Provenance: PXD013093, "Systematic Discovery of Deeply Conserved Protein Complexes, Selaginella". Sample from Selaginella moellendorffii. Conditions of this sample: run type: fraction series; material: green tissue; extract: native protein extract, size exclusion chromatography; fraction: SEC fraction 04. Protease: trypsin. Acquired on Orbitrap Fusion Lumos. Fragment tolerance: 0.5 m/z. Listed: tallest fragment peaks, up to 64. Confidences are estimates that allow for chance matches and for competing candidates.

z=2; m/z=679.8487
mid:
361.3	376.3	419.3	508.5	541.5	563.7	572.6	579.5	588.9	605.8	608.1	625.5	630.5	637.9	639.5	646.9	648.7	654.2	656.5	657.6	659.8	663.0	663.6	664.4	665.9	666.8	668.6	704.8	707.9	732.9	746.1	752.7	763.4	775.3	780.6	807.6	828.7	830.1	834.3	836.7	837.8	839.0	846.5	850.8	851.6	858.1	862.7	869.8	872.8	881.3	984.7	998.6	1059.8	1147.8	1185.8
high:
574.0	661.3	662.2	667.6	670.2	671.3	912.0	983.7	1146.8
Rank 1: VLYFEQAFWR
Confidence in the match: very strong
Formula: C68H91N15O15
Monoisotopic mass: 1357.6819 Da
Precursor mass error: +0.7 ppm
Explained intensity: 28%
Bonds covered: 7 of 9
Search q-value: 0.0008
Observed mass: 1357.683 Da
Order not shown by the fragments: E5-Q6, W9-R10
Matched peaks: 1146.8 -> y8 | 574.0 -> y8++ | 983.7 -> y7 | 836.7 -> y6 | 1147.8 -> y8 iso1 | 984.7 -> y7 iso1 | 579.5 -> y4 | 508.5 -> y3 | 998.6 -> b8 | 851.6 -> b7 | 630.5 -> y9++ | 780.6 -> b6 | 376.3 -> b3 | 361.3 -> y2